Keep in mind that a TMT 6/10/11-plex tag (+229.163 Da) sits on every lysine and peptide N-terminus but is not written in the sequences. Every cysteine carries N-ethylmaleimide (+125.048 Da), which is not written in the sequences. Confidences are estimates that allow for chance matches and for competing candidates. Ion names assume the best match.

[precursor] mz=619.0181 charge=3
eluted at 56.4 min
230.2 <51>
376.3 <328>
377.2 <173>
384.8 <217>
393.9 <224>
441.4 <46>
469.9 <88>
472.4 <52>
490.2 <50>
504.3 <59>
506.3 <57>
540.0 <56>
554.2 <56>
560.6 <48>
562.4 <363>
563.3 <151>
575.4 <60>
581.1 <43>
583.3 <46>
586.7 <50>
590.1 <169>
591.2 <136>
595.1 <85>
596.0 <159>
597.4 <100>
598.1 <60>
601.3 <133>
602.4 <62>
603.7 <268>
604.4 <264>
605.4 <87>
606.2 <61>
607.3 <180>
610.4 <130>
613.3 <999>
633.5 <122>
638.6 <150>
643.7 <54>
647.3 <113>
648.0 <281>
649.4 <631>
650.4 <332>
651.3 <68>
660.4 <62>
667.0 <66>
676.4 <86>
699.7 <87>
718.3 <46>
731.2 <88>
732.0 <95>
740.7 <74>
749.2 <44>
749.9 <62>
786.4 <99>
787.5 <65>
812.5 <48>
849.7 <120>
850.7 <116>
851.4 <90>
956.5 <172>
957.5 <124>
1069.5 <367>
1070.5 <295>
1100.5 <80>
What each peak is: 376.3 [y1]; 562.4 [y2]; 649.4 [y3]; 786.4 [y4]; 393.9 [y4++]; 812.5 [b4]; 1069.5 [b7]; 603.7 [b8++]; 647.3 [b9++]; 469.9 [b6-H2O++ or y6-H2O++]; 956.5 [b6 or y6]; 613.3 [p-H2O+++]; 563.3 [y2 iso1]; 650.4 [y3 iso1]; 1070.5 [b7 iso1]
Putative IDs:
1. QICLSGLHSWK | 99%
Modifications: only the fixed ones | Theoretical neutral mass: 1854.0228 Da | Mass error: +5.2 ppm | Source protein: Carnitine O-palmitoyltransferase 1, liver isoform (Cpt1a, P97742) | Residues: 30-40 | Protein's organism: Mus musculus | Observed mass: 1854.032 Da

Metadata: Species: Mus musculus. The proteins were cleaved with trypsin. Run on LTQ Orbitrap Velos, fragmented with CID. Fragment m/z values are accurate only to about 0.5.